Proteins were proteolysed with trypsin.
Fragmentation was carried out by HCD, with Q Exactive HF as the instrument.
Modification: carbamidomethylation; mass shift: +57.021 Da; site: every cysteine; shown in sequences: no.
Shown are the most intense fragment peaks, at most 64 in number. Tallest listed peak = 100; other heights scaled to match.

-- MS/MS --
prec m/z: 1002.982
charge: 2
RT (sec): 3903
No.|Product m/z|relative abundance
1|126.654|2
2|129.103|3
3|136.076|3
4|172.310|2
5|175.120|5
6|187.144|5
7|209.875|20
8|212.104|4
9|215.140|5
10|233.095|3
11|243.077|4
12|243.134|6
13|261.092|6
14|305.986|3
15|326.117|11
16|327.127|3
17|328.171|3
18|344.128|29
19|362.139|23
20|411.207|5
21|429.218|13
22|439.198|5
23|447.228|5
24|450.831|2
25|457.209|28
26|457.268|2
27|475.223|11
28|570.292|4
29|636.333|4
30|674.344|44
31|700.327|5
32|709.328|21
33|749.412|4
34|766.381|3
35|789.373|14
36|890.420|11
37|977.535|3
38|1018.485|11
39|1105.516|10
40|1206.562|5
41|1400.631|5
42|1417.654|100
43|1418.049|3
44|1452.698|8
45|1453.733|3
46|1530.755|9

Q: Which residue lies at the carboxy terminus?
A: Arginine (R)

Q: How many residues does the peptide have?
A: The peptide has 19 residues.

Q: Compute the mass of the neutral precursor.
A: Neutral mass = 2 × (m/z − 1.00728) = 2003.949 Da.

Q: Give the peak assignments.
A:
ion	m/z
y1	175.12
y6	674.34
y7	789.37
y8	890.42
y10	1018.49
y11	1105.52
y12	1206.56
y14	1417.65
y14^2	709.33
y15	1530.76
b2	261.09
b3	362.14
b4	475.22
y14-NH3	1400.63
y14-H2O^2	700.33
b2-H2O	243.08
b3-H2O	344.13
b4-H2O	457.21
b5-H2O	570.29
a2	233.10
a4	447.23
internal-TI-CO	187.14
internal-PN	212.10
internal-TI	215.14

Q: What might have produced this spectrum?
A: EMTILPNTSGATN(+0.98)AEEAVR, probability 98%

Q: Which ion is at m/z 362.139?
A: m/z: 362.139 | Ion: b3 | Description: the first 3 residues (EMT), charge 1+

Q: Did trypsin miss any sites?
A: None.